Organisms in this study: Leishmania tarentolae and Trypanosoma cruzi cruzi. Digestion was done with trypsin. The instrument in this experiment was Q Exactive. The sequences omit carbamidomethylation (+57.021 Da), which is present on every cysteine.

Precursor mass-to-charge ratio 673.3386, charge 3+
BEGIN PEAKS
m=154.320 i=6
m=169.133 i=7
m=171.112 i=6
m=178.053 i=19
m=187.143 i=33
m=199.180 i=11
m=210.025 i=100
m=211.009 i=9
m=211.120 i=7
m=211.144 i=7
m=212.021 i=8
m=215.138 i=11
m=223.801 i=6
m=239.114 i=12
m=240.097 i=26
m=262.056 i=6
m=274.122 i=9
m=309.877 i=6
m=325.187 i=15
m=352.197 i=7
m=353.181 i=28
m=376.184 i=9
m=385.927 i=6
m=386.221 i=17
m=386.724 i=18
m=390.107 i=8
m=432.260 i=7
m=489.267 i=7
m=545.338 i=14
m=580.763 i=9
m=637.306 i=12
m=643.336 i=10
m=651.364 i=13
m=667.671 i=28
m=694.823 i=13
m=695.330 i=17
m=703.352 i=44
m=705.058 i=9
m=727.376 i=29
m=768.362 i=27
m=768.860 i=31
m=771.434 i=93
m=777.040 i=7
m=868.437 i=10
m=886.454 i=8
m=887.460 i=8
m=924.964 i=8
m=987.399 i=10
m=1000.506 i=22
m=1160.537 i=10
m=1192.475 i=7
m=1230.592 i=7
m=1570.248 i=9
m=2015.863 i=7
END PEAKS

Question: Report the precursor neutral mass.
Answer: Neutral mass = 3 × (m/z − 1.00728) = 2016.994 Da.

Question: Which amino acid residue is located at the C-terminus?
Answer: K (lysine).

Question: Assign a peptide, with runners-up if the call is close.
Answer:
* QQLIFDLCNDPELREK | 0.99

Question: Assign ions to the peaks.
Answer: b2-H2O+ at 239.114, b2-NH3+ at 240.097, int LC at 274.122, b3-H2O+ at 352.197, b3-NH3+ at 353.181, int IFD at 376.184, y6++ at 386.221, int CND at 390.107, y3+ at 432.260, int LIFD at 489.267, y4+ at 545.338, y9++ at 580.763, y10++ at 637.306, precursor-NH3+++ at 667.671, y11++ at 694.823, y11++ isotope at 695.330, b6-H2O+ at 727.376, y12++ at 768.362, y12++ isotope at 768.860, y6+ at 771.434, y7-H2O+ at 868.437, y7+ at 886.454, y7+ isotope at 887.460, y8+ at 1000.506, y9+ at 1160.537

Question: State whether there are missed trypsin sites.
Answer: The sequence shows 1: after R14.

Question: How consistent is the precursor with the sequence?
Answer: The theoretical m/z is 673.3386, which gives an error of 0.0 ppm.

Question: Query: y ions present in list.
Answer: y3, y4, y6, y7, y8, y9, y10, y11 and y12.

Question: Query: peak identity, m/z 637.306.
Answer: Ion y10++ is the peak at m/z 637.306: the last 10 residues (LCNDPELREK), charge 2+.